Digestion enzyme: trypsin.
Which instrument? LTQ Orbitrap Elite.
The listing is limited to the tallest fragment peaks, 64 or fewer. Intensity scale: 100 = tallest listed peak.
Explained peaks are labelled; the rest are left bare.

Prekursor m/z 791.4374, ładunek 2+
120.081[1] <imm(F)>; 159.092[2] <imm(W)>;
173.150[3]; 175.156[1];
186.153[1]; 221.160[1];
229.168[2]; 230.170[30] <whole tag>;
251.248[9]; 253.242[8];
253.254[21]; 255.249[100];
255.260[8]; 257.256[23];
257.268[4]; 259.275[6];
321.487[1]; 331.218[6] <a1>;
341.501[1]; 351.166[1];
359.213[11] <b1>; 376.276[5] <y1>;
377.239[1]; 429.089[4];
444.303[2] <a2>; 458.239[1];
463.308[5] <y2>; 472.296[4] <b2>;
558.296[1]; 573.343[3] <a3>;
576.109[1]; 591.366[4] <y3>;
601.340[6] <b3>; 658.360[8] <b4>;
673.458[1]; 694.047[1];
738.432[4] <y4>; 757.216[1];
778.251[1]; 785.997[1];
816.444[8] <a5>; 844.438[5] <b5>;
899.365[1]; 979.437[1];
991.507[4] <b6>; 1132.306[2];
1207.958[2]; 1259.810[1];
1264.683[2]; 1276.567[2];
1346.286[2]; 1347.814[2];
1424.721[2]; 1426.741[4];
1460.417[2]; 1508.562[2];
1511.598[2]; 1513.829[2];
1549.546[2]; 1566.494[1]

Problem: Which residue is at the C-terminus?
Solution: Lysine, symbol K.

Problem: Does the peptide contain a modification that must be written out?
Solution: Yes, list a TMT 6/10/11-plex tag on the N-terminus and a TMT 6/10/11-plex tag on K9.

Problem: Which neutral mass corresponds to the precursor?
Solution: The value is 1580.860 Da, the product of (m/z − 1.00728) and 2.

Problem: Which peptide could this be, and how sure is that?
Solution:
1) [+229.1629]-ELEGWFQSK[+229.1629]	99%

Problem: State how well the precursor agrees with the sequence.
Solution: The m/z should be 791.4375 in theory, so the error is -0.1 ppm.

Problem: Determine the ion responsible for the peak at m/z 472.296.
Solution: Ion b2 is the peak at m/z 472.296: the first 2 residues (EL), charge 1+.